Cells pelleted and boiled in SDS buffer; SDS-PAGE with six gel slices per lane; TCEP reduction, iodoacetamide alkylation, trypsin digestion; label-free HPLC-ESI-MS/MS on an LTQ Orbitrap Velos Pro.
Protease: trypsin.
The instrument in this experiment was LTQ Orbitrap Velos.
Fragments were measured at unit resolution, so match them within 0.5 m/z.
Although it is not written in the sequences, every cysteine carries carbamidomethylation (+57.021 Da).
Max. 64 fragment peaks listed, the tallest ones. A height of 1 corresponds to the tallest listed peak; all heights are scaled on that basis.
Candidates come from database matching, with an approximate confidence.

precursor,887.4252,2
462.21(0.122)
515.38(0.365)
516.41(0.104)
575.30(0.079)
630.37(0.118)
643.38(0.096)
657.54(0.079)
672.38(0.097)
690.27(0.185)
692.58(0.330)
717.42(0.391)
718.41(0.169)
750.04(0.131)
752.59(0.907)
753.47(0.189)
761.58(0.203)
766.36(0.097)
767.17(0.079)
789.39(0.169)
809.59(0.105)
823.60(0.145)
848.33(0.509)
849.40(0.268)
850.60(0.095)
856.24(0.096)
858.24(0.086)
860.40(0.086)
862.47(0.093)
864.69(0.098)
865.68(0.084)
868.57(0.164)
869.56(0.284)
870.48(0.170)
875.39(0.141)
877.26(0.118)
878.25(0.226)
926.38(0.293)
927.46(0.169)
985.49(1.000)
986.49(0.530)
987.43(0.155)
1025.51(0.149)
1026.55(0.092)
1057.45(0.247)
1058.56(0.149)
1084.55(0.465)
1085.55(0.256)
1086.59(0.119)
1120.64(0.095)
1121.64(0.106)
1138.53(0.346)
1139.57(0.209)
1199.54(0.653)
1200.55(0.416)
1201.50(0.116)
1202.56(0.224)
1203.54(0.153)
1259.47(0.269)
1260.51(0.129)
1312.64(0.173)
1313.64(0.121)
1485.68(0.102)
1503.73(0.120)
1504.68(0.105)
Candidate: AGFDAIDVHMSDLLGGR, secure, 99%
Chemical formula: C76H120N22O25S; Observed mass: 1772.836 Da
Fragment annotation: [(985.49, "y9"), (1199.54, "y11"), (986.49, "y9 M+1"), (848.33, "y8"), (1084.55, "y10"), (1200.55, "y11 M+1"), (717.42, "y7"), (515.38, "y5"), (692.58, "y13++"), (926.38, "b9"), (1259.47, "b12"), (849.40, "y8 M+1"), (1085.55, "y10 M+1"), (1057.45, "b10"), (690.27, "b7"), (1312.64, "y12"), (718.41, "y7 M+1"), (789.39, "b8"), (927.46, "b9 M+1"), (1058.56, "b10 M+1"), (823.60, "y15++"), (750.04, "y14++"), (1260.51, "b12 M+1"), (462.21, "b5"), (1313.64, "y12 M+1"), (630.37, "y6"), (516.41, "y5 M+1"), (1485.68, "b14"), (575.30, "b6")]